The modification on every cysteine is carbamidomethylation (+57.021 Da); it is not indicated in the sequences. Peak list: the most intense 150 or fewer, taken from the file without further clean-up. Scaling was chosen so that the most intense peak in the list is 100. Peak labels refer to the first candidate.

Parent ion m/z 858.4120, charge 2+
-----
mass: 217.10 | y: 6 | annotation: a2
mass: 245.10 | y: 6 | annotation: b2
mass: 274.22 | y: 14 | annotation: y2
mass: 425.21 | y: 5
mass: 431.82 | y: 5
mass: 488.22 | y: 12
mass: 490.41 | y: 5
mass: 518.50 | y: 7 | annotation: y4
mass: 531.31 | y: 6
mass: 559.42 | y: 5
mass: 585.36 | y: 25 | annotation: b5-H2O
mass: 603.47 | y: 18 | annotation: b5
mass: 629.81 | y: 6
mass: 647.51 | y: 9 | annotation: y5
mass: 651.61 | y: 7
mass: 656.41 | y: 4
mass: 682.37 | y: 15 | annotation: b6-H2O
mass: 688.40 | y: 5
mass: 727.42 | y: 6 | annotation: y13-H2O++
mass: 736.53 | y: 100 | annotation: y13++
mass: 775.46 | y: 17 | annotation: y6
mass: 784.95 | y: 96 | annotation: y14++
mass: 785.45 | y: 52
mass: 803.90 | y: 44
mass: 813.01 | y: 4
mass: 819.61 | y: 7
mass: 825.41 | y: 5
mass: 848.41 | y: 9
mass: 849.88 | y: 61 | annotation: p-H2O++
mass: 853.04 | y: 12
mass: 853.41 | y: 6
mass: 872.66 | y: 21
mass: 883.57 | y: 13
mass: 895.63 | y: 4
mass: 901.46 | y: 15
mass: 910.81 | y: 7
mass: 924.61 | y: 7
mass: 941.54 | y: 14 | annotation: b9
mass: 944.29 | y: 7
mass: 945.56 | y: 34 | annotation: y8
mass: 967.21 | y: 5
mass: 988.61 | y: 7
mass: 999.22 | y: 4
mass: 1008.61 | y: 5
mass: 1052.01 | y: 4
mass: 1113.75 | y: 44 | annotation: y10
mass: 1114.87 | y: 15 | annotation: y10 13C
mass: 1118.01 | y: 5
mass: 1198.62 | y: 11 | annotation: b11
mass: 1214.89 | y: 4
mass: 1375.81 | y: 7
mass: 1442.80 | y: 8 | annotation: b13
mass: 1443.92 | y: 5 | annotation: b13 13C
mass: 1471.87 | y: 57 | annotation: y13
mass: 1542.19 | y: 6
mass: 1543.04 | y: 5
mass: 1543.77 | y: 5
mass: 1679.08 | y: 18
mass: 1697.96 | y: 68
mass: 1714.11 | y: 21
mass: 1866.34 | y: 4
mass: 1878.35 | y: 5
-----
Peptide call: FPPCTPAGIQEMIVR
Match confidence: almost certain
Modified residues: only the fixed ones
Molecular formula: C76H122N20O21S2
Mass error: -25.6 ppm
Share of listed intensity explained: 56%
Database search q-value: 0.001
Source protein: Bifunctional protein FolD (folD, A0A975GHJ6)
Species: Desulfonema limicola
Stretches of unproven order: P3-T5, P6-A7, G8-I9, M12-I13, V14-R15

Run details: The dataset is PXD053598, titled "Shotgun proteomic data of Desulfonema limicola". The sample under study is from Desulfonema limicola str. Jadebusen. The sample: strain: Jadebusen; material: cells; extract: whole-cell urea/thiourea lysate, tryptic in-solution digest (shotgun). Proteins were cut into peptides with trypsin. Analysis was carried out on Bruker Daltonics amaZon series. Fragment m/z values are accurate only to about 0.5.